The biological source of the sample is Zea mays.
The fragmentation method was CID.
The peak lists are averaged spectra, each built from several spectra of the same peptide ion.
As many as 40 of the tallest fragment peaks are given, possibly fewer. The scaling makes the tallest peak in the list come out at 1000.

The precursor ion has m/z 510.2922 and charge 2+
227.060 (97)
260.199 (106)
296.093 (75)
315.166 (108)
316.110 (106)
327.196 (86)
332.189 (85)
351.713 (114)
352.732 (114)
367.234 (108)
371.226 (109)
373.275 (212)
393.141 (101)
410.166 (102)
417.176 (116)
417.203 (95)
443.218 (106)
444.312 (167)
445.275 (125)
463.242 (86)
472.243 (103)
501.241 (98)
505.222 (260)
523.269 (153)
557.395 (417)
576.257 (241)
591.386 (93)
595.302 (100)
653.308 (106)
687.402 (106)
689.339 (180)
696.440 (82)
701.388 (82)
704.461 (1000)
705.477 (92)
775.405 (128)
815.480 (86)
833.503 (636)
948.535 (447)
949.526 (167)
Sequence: ADEFLALLK (confidence 0.99)
Modified residues: none | Elemental formula: C48H78N10O14 | Calculated mass: 1018.5699 Da | Matched intensity: 59% | Backbone bonds with an ion: 6 of 8
Peak identities: 704.461 y6; 833.503 y7; 948.535 y8; 557.395 y5; 505.222 int. DEFL; 576.257 b5; 373.275 y3; 444.312 y4; 949.526 y8 isotope; 445.275 int. FLAL; 352.732 y6^2+; 316.110 b3; 332.189 int. FLA